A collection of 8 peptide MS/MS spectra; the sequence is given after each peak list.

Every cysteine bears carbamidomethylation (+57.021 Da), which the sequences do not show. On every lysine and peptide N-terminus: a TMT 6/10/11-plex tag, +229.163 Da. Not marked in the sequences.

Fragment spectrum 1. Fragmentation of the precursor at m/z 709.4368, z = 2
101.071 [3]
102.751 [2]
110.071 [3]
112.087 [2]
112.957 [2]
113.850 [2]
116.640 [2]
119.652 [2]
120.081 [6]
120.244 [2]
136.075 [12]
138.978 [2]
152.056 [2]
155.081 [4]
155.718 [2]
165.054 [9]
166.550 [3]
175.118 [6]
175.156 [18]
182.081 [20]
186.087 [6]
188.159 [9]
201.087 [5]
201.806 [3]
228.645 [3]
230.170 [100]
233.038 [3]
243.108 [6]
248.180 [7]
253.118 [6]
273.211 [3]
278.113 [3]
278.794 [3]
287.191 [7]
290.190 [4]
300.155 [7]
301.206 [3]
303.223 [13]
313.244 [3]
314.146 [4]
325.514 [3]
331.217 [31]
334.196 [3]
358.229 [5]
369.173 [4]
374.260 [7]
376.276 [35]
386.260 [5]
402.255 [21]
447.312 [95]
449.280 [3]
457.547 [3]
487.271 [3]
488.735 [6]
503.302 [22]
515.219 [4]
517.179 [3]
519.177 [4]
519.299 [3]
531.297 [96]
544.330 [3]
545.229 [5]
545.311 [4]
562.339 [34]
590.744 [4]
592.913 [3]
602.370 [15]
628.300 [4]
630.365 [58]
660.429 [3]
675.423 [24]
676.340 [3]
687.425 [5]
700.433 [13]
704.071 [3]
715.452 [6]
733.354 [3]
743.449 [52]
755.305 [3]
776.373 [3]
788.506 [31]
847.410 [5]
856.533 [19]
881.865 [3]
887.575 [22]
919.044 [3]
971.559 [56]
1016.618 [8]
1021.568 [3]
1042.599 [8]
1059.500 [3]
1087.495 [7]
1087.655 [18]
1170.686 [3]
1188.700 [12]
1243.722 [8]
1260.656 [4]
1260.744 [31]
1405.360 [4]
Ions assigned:
| m/z | ion |
|---|---|
| 201.087 | int. AE |
| 230.170 | cleaved tag |
| 300.155 | int. AEV |
| 303.223 | a1 |
| 331.217 | b1 |
| 374.260 | a2 |
| 376.276 | y1 |
| 402.255 | b2 |
| 447.312 | y2 |
| 503.302 | a3 |
| 531.297 | b3 |
| 544.330 | y8 2+ |
| 545.311 | y3-NH3 |
| 562.339 | y3 |
| 602.370 | a4 |
| 630.365 | b4 |
| 675.423 | y4 |
| 700.433 | precursor-H2O 2+ |
| 715.452 | a5 |
| 743.449 | b5 |
| 788.506 | y5 |
| 856.533 | b6 |
| 887.575 | y6 |
| 971.559 | b7 |
| 1016.618 | y7 |
| 1042.599 | b8 |
| 1087.655 | y8 |
Assignment: TAEVLLDAK
Est. probability: 99%
Alternatives: none found
Share of listed intensity explained: 70%
Protein's organism: Mus musculus
Observed mass: 1416.859 Da

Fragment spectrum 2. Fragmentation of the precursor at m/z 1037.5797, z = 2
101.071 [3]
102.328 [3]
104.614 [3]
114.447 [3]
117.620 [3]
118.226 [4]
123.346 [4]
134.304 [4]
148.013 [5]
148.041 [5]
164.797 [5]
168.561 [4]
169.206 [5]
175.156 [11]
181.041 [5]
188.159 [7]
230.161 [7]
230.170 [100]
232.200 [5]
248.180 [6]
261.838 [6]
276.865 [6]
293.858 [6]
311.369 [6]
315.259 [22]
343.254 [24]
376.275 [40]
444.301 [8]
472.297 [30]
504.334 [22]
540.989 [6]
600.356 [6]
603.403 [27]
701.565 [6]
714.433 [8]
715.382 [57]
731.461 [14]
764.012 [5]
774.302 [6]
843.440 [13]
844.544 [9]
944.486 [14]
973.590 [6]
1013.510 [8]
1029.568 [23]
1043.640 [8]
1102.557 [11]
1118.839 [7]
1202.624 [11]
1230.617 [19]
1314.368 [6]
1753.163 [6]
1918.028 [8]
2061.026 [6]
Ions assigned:
| m/z | ion |
|---|---|
| 101.071 | Imm-Q |
| 230.170 | cleaved tag |
| 315.259 | a1 |
| 343.254 | b1 |
| 376.275 | y1 |
| 444.301 | a2 |
| 472.297 | b2 |
| 504.334 | y2 |
| 600.356 | b3 |
| 603.403 | y3 |
| 714.433 | y4-NH3 |
| 715.382 | b4 |
| 731.461 | y4 |
| 843.440 | b5 |
| 844.544 | y5 |
| 944.486 | b6 |
| 1013.510 | b7-H2O |
| 1043.640 | y7 |
| 1102.557 | b8 |
| 1202.624 | a9 |
| 1230.617 | b9 |
Assignment: LEQDQTSAQLQVQK
Est. probability: 99%
Alternatives: none found
Share of listed intensity explained: 70%
Protein's organism: Mus musculus
Observed mass: 2073.145 Da

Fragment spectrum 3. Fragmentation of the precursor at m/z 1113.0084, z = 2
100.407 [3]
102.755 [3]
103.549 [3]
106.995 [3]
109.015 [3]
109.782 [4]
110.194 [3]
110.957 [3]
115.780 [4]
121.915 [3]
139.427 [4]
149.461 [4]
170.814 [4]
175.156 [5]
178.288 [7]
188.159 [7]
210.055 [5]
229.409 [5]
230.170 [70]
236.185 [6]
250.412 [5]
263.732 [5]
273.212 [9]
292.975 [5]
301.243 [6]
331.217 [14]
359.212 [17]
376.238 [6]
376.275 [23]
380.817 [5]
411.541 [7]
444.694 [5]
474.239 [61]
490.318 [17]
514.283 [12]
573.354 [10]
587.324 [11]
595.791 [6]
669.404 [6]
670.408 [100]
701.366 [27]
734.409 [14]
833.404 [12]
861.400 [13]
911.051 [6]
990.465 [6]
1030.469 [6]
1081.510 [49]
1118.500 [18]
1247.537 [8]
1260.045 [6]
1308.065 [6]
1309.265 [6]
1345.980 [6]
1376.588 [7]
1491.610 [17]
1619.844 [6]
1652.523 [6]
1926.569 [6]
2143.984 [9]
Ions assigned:
| m/z | ion |
|---|---|
| 230.170 | cleaved tag |
| 331.217 | a1 |
| 359.212 | b1 |
| 376.275 | y1 |
| 474.239 | b2 |
| 490.318 | y2 |
| 573.354 | y3-CH4SO |
| 587.324 | b3 |
| 670.408 | y4-CH4SO |
| 701.366 | b4 |
| 734.409 | y4 |
| 833.404 | a5 |
| 861.400 | b5 |
| 1118.500 | b7 |
| 1247.537 | b8 |
| 1376.588 | b9 |
| 1491.610 | b10 |
Assignment: EDLNCQEEEDPM[Oxidation]NK
Est. probability: 99%
Alternatives: none found
Share of listed intensity explained: 62%
Protein's organism: Mus musculus
Observed mass: 2224.002 Da

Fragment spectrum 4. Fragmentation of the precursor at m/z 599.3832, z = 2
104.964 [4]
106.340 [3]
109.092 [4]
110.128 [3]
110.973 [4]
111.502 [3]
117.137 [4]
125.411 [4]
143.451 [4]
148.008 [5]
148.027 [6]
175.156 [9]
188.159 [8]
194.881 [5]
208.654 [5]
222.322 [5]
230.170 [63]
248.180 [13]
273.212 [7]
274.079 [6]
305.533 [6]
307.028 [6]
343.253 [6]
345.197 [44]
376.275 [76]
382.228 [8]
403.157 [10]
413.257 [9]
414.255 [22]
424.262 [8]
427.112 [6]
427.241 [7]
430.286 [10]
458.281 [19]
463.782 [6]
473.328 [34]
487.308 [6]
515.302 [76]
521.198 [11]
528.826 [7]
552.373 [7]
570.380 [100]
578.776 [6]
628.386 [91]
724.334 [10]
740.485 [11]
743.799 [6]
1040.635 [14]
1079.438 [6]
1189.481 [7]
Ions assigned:
| m/z | ion |
|---|---|
| 230.170 | cleaved tag |
| 345.197 | b1 |
| 376.275 | y1 |
| 430.286 | a2 |
| 458.281 | b2 |
| 473.328 | y2 |
| 487.308 | a3 |
| 515.302 | b3 |
| 552.373 | y3-H2O |
| 570.380 | y3 |
| 628.386 | b4 |
| 740.485 | y5 |
Assignment: DLGLPPK
Est. probability: 98%
Alternatives: none found
Share of listed intensity explained: 67%
Protein's organism: Mus musculus
Observed mass: 1196.752 Da

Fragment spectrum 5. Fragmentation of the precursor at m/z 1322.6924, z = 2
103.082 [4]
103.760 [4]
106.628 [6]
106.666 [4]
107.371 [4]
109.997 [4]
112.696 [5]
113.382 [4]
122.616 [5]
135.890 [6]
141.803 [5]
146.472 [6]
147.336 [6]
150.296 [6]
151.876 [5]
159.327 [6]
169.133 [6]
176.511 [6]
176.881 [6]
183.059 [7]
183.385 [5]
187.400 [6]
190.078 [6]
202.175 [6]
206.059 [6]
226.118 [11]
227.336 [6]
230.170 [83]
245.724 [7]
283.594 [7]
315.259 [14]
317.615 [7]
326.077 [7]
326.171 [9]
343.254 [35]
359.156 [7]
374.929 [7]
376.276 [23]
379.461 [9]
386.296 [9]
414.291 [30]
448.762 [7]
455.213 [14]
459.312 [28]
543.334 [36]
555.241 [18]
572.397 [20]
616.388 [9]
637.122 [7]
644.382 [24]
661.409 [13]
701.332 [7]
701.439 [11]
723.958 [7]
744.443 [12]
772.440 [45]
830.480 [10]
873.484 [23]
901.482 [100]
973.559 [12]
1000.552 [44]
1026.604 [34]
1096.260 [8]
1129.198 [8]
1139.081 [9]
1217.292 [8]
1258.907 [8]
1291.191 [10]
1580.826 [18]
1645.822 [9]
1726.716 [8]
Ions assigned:
| m/z | ion |
|---|---|
| 230.170 | cleaved tag |
| 315.259 | a1 |
| 326.171 | int. EVP |
| 343.254 | b1 |
| 359.156 | int. ETQ |
| 376.276 | y1 |
| 386.296 | a2 |
| 414.291 | b2 |
| 455.213 | int. EPVE |
| 459.312 | y2-CH4SO |
| 543.334 | b3 |
| 555.241 | int. PQEAE |
| 572.397 | y3-CH4SO |
| 616.388 | a4 |
| 644.382 | b4 |
| 701.439 | y4-CH4SO |
| 744.443 | a5 |
| 772.440 | b5 |
| 830.480 | y5-CH4SO |
| 873.484 | a6 |
| 901.482 | b6 |
| 1000.552 | b7 |
| 1026.604 | y7-CH4SO |
| 1580.826 | y12-CH4SO |
Assignment: LAETQEVPQEAEPVEELM[Oxidation]K
Est. probability: 90%
Alternatives: none found
Share of listed intensity explained: 68%
Protein's organism: Mus musculus
Observed mass: 2643.370 Da

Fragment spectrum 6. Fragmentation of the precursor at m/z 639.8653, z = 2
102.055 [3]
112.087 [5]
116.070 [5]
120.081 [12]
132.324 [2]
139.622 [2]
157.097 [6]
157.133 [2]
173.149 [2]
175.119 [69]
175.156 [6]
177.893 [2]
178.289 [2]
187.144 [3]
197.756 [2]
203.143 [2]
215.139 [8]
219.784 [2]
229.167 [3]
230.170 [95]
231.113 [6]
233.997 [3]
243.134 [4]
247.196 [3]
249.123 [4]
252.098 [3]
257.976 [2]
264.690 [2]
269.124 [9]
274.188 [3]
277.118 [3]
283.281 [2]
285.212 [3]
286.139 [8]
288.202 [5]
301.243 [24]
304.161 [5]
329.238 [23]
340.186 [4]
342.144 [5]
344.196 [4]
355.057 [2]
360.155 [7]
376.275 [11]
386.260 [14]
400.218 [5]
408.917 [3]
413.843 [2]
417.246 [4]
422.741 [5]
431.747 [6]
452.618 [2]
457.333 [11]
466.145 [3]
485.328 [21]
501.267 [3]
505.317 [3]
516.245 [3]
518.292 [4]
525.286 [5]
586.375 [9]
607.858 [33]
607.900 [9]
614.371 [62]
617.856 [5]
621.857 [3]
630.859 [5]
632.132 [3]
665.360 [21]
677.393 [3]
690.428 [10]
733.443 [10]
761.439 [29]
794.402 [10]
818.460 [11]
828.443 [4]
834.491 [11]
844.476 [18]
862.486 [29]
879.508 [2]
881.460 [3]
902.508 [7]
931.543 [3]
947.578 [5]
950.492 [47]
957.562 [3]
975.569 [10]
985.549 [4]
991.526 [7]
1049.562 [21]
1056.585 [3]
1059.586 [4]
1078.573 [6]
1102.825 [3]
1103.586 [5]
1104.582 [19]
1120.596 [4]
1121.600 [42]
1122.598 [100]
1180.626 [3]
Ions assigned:
| m/z | ion |
|---|---|
| 102.055 | Imm-E |
| 112.087 | Imm-R-NH3 |
| 120.081 | Imm-F |
| 157.097 | int. GV |
| 175.119 | y1 |
| 187.144 | int. TL-CO |
| 215.139 | int. TL |
| 230.170 | cleaved tag |
| 231.113 | int. FT-H2O |
| 243.134 | int. LE |
| 249.123 | int. FT |
| 277.118 | int. EF |
| 286.139 | int. GVE |
| 301.243 | a1 |
| 304.161 | y2 |
| 329.238 | b1 |
| 386.260 | b2 |
| 400.218 | y3-NH3 |
| 417.246 | y3 |
| 457.333 | a3 |
| 485.328 | b3 |
| 501.267 | y4-NH3 |
| 518.292 | y4 |
| 586.375 | a4 |
| 614.371 | b4 |
| 630.859 | precursor-H2O 2+ |
| 665.360 | y5 |
| 733.443 | a5 |
| 761.439 | b5 |
| 794.402 | y6 |
| 834.491 | a6 |
| 844.476 | b6-H2O |
| 862.486 | b6 |
| 947.578 | a7 |
| 950.492 | y8 |
| 957.562 | b7-H2O |
| 975.569 | b7 |
Assignment: VGVEFTLER
Est. probability: 99%
Alternatives: none found
Share of listed intensity explained: 57%
Protein's organism: Mus musculus
Observed mass: 1277.716 Da

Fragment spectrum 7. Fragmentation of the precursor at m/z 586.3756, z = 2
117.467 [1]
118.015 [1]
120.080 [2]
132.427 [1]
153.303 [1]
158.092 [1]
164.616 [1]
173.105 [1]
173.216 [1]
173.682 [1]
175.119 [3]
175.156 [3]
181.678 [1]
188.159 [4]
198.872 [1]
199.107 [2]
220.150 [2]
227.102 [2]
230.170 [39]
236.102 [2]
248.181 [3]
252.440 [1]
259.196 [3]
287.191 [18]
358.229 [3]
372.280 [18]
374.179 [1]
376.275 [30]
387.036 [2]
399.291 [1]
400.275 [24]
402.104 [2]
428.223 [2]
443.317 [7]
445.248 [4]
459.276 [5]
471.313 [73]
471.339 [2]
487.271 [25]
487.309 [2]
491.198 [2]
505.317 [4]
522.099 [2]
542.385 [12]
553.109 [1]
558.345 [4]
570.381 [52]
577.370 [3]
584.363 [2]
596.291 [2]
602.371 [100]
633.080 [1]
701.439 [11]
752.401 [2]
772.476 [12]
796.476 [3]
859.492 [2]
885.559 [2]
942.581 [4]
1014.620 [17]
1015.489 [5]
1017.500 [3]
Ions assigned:
| m/z | ion |
|---|---|
| 199.107 | int. PE-CO |
| 227.102 | int. PE |
| 230.170 | cleaved tag |
| 259.196 | a1 |
| 287.191 | b1 |
| 372.280 | a2 |
| 376.275 | y1 |
| 400.275 | b2 |
| 443.317 | a3 |
| 471.313 | b3 |
| 487.309 | y2-H2O |
| 505.317 | y2 |
| 542.385 | a4 |
| 570.381 | b4 |
| 577.370 | precursor-H2O 2+ |
| 584.363 | y3-H2O |
| 602.371 | y3 |
| 701.439 | y4 |
| 772.476 | y5 |
| 796.476 | b6 |
| 885.559 | y6 |
Assignment: GIAVPEK
Est. probability: 99%
Alternatives: none found
Share of listed intensity explained: 77%
Protein's organism: Mus musculus
Observed mass: 1170.737 Da

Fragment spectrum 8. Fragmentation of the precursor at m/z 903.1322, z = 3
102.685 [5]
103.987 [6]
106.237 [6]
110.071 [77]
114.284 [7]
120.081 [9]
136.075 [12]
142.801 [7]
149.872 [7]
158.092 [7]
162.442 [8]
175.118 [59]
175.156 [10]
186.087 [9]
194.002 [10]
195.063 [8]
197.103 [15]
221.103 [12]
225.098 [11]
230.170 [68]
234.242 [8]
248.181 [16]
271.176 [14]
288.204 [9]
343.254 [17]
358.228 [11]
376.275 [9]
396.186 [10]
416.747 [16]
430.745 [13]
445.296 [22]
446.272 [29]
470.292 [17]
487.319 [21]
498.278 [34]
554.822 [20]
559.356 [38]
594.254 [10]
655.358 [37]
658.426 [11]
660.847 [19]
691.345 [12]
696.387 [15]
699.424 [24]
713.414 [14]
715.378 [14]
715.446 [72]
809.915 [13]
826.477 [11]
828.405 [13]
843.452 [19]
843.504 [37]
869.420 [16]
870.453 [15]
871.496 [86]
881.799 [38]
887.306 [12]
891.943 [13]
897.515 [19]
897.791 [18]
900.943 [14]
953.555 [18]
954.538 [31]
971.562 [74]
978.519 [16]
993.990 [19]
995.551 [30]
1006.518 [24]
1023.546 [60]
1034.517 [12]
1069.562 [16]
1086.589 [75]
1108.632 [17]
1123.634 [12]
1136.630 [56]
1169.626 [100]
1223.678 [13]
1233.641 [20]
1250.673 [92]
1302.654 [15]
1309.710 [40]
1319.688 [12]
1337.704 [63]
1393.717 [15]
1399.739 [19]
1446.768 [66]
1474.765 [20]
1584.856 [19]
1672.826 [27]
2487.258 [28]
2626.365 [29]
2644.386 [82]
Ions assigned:
| m/z | ion |
|---|---|
| 110.071 | Imm-H |
| 120.081 | Imm-F |
| 136.075 | Imm-Y |
| 158.092 | y1-NH3 |
| 175.118 | y1 |
| 186.087 | int. QG |
| 197.103 | int. SH-CO |
| 225.098 | int. SH |
| 230.170 | cleaved tag |
| 271.176 | y2-NH3 |
| 288.204 | y2 |
| 358.228 | y7 2+ |
| 430.745 | b5 2+ |
| 446.272 | y4 |
| 470.292 | b2-NH3 |
| 487.319 | b2 |
| 559.356 | y5 |
| 658.426 | y6 |
| 660.847 | b9-NH3 2+ |
| 696.387 | b4-NH3 |
| 713.414 | b4 |
| 715.446 | y7 |
| 826.477 | y8-NH3 |
| 843.452 | b5-NH3 |
| 843.504 | y8 |
| 881.799 | precursor-CH4SO 3+ |
| 953.555 | y9-H2O |
| 954.538 | y9-NH3 |
| 971.562 | y9 |
| 995.551 | a6 |
| 1006.518 | b6-NH3 |
| 1023.546 | b6 |
| 1069.562 | y10-NH3 |
| 1086.589 | y10 |
| 1108.632 | a7 |
| 1136.630 | b7 |
| 1169.626 | y11-CH4SO |
| 1250.673 | b8 |
| 1309.710 | a9 |
| 1319.688 | b9-H2O |
| 1337.704 | b9 |
| 1393.717 | y13-CH4SO |
| 1446.768 | a10 |
| 1474.765 | b10 |
| 1672.826 | b12-CH4SO |
Assignment: TRPEFYLNSHM[Oxidation]DQQGVISAIR
Est. probability: 99%
Alternatives: none found
Share of listed intensity explained: 64%
Protein's organism: Mus musculus
Observed mass: 2706.375 Da

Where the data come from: The sample analysed here came from Mus musculus. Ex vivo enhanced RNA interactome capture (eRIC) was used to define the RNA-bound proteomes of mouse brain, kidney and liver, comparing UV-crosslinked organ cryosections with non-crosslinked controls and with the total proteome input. Organ cryosections UV-crosslinked (254 nm) or not, lysed, poly(A) RNPs captured on LNA2.T beads and RNase-eluted; SP3 digestion, TMT10plex labelling, high-pH fractionation; nano-LC C18 on Orbitrap Fusion Lumos, positive DDA. The digest was prepared with trypsin. Tandem mass spectra were obtained on Orbitrap Fusion Lumos.